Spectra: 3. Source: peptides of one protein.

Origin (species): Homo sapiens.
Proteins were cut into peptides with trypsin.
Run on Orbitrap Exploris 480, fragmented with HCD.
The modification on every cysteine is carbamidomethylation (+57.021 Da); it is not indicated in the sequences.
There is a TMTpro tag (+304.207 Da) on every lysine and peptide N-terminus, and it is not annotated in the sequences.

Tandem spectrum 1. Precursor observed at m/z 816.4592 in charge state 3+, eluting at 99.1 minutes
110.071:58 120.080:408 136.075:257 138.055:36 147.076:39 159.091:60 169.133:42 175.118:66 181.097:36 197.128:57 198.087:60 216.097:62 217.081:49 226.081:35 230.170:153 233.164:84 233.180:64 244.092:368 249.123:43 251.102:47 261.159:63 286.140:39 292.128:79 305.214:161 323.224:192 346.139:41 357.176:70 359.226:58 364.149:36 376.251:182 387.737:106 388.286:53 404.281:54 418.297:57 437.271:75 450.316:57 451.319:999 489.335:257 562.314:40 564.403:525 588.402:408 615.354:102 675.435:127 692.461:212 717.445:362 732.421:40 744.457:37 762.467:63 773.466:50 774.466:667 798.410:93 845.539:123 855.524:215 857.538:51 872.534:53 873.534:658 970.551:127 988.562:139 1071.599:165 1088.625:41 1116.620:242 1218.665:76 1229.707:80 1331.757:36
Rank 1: ALVEGVDQLFTDYQIK
Est. probability: 0.99
Fragment assignments:
110.071 58 unassigned
120.080 408 immonium F
136.075 257 immonium Y
138.055 36 unassigned
147.076 39 unassigned
159.091 60 unassigned
169.133 42 unassigned
175.118 66 unassigned
181.097 36 unassigned
197.128 57 unassigned
198.087 60 unassigned
216.097 62 internal DQ-CO
217.081 49 internal TD
226.081 35 unassigned
230.170 153 unassigned
233.164 84 internal LF-CO
233.180 64 unassigned
244.092 368 internal DQ
249.123 43 internal FT
251.102 47 unassigned
261.159 63 internal LF
286.140 39 internal VEG
292.128 79 internal YQ
305.214 161 tag ion
323.224 192 unassigned
346.139 41 internal FTD-H2O
357.176 70 internal DQL
359.226 58 unassigned
364.149 36 internal FTD
376.251 182 b1
387.737 106 unassigned
388.286 53 unassigned
404.281 54 unassigned
418.297 57 unassigned
437.271 75 unassigned
450.316 57 unassigned
451.319 999 y1
489.335 257 b2
562.314 40 unassigned
564.403 525 y2
588.402 408 b3
615.354 102 unassigned
675.435 127 y3-NH3
692.461 212 y3
717.445 362 b4
732.421 40 unassigned
744.457 37 unassigned
762.467 63 unassigned
773.466 50 unassigned
774.466 667 b5
798.410 93 unassigned
845.539 123 a6
855.524 215 y4
857.538 51 unassigned
872.534 53 unassigned
873.534 658 b6
970.551 127 y5
988.562 139 b7
1071.599 165 y6
1088.625 41 a8
1116.620 242 b8
1218.665 76 y7
1229.707 80 b9
1331.757 36 y8

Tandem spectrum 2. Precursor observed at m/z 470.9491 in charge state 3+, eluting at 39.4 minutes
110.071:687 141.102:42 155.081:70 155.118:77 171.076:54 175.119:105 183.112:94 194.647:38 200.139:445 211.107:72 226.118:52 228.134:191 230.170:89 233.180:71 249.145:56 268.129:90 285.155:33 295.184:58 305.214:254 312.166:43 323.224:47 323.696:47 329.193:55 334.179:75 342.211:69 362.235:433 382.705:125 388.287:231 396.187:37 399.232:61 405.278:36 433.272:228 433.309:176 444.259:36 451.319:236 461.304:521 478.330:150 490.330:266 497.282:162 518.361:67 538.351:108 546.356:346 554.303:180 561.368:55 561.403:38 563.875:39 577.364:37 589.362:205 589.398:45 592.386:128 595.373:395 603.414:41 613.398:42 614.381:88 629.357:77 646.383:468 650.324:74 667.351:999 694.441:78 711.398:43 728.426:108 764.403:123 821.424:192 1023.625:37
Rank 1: GALHNYK
Est. probability: 0.99
Fragment assignments:
110.071 687 immonium H
141.102 42 unassigned
155.081 70 unassigned
155.118 77 unassigned
171.076 54 unassigned
175.119 105 unassigned
183.112 94 unassigned
194.647 38 unassigned
200.139 445 unassigned
211.107 72 unassigned
226.118 52 unassigned
228.134 191 unassigned
230.170 89 unassigned
233.180 71 unassigned
249.145 56 unassigned
268.129 90 unassigned
285.155 33 unassigned
295.184 58 unassigned
305.214 254 tag ion
312.166 43 unassigned
323.224 47 unassigned
323.696 47 unassigned
329.193 55 unassigned
334.179 75 unassigned
342.211 69 b4++
362.235 433 b1
382.705 125 unassigned
388.287 231 unassigned
396.187 37 unassigned
399.232 61 b5++
405.278 36 a2
433.272 228 b2
433.309 176 y1-H2O
444.259 36 unassigned
451.319 236 y1
461.304 521 unassigned
478.330 150 unassigned
490.330 266 unassigned
497.282 162 unassigned
518.361 67 a3
538.351 108 unassigned
546.356 346 b3
554.303 180 unassigned
561.368 55 unassigned
561.403 38 unassigned
563.875 39 unassigned
577.364 37 unassigned
589.362 205 unassigned
589.398 45 unassigned
592.386 128 unassigned
595.373 395 unassigned
603.414 41 unassigned
613.398 42 unassigned
614.381 88 y2
629.357 77 unassigned
646.383 468 unassigned
650.324 74 unassigned
667.351 999 unassigned
694.441 78 unassigned
711.398 43 y3-NH3
728.426 108 y3
764.403 123 unassigned
821.424 192 unassigned
1023.625 37 unassigned

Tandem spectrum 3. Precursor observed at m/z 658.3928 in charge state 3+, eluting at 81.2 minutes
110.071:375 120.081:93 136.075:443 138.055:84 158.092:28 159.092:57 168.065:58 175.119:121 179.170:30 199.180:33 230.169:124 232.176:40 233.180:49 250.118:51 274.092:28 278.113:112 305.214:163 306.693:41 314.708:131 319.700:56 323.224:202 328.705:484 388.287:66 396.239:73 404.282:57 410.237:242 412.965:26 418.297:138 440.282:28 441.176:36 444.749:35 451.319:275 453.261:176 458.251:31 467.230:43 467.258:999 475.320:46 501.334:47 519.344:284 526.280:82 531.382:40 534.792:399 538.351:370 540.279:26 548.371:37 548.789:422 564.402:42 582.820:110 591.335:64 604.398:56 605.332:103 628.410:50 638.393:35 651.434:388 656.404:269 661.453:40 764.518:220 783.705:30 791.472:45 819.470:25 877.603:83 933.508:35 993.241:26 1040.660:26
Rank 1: ITHYNYLILSK
Est. probability: 0.99
Fragment assignments:
110.071 375 immonium H
120.081 93 unassigned
136.075 443 immonium Y
138.055 84 unassigned
158.092 28 unassigned
159.092 57 unassigned
168.065 58 unassigned
175.119 121 unassigned
179.170 30 unassigned
199.180 33 unassigned
230.169 124 unassigned
232.176 40 unassigned
233.180 49 unassigned
250.118 51 internal YN-CO
274.092 28 unassigned
278.113 112 internal YN
305.214 163 tag ion
306.693 41 unassigned
314.708 131 unassigned
319.700 56 b3-H2O++
323.224 202 unassigned
328.705 484 b3++
388.287 66 unassigned
396.239 73 unassigned
404.282 57 unassigned
410.237 242 b4++
412.965 26 unassigned
418.297 138 b1
440.282 28 unassigned
441.176 36 internal YNY
444.749 35 unassigned
451.319 275 y1
453.261 176 unassigned
458.251 31 b5-H2O++
467.230 43 unassigned
467.258 999 b5++
475.320 46 unassigned
501.334 47 b2-H2O
519.344 284 b2
526.280 82 unassigned
531.382 40 unassigned
534.792 399 unassigned
538.351 370 y2
540.279 26 b6-NH3++
548.371 37 unassigned
548.789 422 b6++
564.402 42 unassigned
582.820 110 unassigned
591.335 64 unassigned
604.398 56 unassigned
605.332 103 b7++
628.410 50 a3
638.393 35 b3-H2O
651.434 388 y3
656.404 269 b3
661.453 40 unassigned
764.518 220 y4
783.705 30 unassigned
791.472 45 a4
819.470 25 b4
877.603 83 y5
933.508 35 b5
993.241 26 unassigned
1040.660 26 y6

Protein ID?
Complement C5 (C5, P01031).